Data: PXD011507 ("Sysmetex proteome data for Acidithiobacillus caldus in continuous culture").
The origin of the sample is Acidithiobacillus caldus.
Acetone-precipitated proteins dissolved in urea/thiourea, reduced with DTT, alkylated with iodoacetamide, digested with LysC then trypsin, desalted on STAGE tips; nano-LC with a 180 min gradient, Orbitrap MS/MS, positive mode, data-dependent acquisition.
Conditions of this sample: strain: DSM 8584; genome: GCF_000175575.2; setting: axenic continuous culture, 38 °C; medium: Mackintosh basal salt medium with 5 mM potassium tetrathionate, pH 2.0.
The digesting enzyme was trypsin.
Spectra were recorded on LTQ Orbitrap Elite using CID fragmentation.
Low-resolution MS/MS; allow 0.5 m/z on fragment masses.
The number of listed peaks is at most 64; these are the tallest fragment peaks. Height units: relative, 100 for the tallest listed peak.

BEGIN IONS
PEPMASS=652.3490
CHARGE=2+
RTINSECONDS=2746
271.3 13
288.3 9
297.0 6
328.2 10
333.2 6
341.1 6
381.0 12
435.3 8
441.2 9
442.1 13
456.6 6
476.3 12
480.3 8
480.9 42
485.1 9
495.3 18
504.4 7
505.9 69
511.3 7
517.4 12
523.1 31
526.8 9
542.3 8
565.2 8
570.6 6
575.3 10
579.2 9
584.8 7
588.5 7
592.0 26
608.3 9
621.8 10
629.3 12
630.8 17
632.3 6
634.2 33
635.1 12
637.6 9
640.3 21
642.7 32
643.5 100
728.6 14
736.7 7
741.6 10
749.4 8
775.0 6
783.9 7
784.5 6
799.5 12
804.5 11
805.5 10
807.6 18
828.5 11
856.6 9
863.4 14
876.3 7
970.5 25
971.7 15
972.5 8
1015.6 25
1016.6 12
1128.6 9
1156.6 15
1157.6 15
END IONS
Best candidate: MRPIMVAGNWK at M+1 (90%)
Modified residues: none
Theoretical neutral mass: 1301.6737 Da
Share of listed intensity explained: 23%
Cleavages seen: 7 of 10
Precursor neutral mass: 1302.683 Da (M+1 peak)
Fragment ions:
- y2, 333.2
- y4, 504.4
- y5, 575.3
- y9, 1015.6
- b5, 629.3
- b7, 799.5
- b8, 856.6
- b9, 970.5
- b10, 1156.6
- b4-18, 480.3
- a8, 828.5
- a10, 1128.6
- b2 or y5(2+), 288.3
- prec-18(2+), 642.7
- b9 13C, 971.7
- y9 13C, 1016.6